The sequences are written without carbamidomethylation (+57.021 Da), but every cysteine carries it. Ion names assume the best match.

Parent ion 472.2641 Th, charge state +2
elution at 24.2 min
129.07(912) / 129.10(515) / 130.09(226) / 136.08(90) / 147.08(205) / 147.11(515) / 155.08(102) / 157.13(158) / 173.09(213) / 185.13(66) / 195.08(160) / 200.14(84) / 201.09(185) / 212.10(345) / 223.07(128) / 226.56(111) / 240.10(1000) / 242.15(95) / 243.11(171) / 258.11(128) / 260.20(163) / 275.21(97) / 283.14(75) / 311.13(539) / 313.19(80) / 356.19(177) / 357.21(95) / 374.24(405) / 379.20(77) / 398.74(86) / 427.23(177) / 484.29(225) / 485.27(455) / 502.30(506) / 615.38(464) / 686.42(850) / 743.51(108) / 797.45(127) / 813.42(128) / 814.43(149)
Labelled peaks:
y1-H2O	129.10
y1-NH3	130.09
y1	147.11
int. AL-CO	157.13
int. AL	185.13
b2-H2O	240.10
int. LQ	242.15
int. QN	243.11
b2	258.11
y2	260.20
b3-H2O	311.13
int. QAL	313.19
y3-NH3	357.21
y3	374.24
int. ALQN	427.23
y4-H2O	484.29
y4-NH3	485.27
y4	502.30
y5	615.38
y6	686.42
y7-NH3	797.45
Putative peptide: EQALQNIK [0.99]
PTMs: none
Monoisotopic mass: 942.5134 Da
Matched intensity: 67%
Backbone bonds with an ion: 6 of 7
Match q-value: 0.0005
Source protein: Ferredoxin (Ferpe_1120, H9UCH8)
Protein positions: 15-22
Organism: Fervidobacterium pennivorans

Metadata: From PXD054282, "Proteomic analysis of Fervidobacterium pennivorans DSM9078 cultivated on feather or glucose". Organism of origin: Fervidobacterium pennivorans DSM 9078. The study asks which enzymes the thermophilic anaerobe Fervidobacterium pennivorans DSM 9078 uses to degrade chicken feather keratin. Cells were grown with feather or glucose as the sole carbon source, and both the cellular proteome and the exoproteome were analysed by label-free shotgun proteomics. Recorded for this sample: strain: DSM 9078; genome: CP003260. Proteins were digested with trypsin. The peptides were measured on Orbitrap Exploris 480.